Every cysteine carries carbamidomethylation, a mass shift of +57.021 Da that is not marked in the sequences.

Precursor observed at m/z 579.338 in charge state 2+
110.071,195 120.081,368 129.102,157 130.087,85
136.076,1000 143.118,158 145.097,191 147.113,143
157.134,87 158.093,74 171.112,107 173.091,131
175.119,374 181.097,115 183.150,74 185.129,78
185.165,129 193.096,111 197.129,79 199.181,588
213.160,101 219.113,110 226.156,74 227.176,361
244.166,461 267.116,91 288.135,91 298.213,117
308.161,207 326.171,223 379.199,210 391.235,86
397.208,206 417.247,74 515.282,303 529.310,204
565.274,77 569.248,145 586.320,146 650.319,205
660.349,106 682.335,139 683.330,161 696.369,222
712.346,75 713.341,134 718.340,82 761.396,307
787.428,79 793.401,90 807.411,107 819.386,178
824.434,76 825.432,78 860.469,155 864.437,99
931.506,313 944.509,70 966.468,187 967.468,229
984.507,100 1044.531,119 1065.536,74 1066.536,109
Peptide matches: {"LLAVTMPSVAR": "99%"}
Formula: C51H92N14O14S
Theoretical neutral mass: 1156.6638 Da
Backbone bonds with an ion: 6 of 10
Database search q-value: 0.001
Ion assignments:
175.119 → y1
529.310 → y5
660.349 → y6
761.396 → y7
860.469 → y8
931.506 → y9
227.176 → b2
298.213 → b3
158.093 → y1-NH3
199.181 → a2
Likely also present: LLANQQVFHISCFR/3 at m/z 578.30, with y4 569.248, y5 682.335, y7 966.468, y8 1065.536

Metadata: In terms of species, the sample is from Homo sapiens. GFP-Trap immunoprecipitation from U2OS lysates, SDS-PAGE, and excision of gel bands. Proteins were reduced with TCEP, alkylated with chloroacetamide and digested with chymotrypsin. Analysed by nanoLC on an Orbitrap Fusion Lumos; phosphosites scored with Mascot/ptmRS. The sample: strain: U2OS; material: cells; genotype: TMEM55B wild type-GFP expression (adenovirus); treatment: sodium arsenite; dose: 300 µM; time: 2 h; extract: GFP pull-down, gel band, chymotrypsin digest. These are HCD spectra acquired on Orbitrap Fusion Lumos.